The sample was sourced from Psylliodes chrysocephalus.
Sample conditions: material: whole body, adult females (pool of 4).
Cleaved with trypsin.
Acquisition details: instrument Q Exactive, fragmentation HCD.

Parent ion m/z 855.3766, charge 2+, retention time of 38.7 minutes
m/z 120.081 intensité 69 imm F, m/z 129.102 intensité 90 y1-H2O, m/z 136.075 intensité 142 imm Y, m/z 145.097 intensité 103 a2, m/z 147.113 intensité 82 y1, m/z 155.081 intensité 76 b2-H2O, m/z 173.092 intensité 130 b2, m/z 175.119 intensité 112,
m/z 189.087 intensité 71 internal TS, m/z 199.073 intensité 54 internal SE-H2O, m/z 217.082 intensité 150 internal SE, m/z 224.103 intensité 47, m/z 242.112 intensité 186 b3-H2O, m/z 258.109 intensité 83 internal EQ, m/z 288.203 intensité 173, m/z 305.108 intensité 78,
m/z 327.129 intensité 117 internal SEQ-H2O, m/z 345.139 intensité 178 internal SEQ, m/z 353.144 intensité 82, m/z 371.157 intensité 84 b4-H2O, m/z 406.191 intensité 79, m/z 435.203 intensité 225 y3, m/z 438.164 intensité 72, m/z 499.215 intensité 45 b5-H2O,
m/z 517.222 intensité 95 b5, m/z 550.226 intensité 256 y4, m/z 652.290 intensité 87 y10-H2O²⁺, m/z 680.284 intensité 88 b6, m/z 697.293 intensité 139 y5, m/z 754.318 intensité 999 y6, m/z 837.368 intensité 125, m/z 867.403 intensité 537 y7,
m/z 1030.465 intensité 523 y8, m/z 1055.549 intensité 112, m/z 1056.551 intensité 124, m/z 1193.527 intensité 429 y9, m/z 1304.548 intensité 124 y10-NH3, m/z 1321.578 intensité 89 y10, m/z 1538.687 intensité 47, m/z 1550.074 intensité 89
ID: ATSEQYYIGFDC(cam)QK
Match probability: 99%
Modifications: carbamidomethylation on C12 | Calculated mass: 1708.7403 Da | Bonds covered: 10 of 13 | Protein match: GPR158/179 extracellular domain-containing protein (PSYICH_LOCUS106, A0A9P0CJJ7) | Location: 396-409 | Measured neutral mass: 1708.739 Da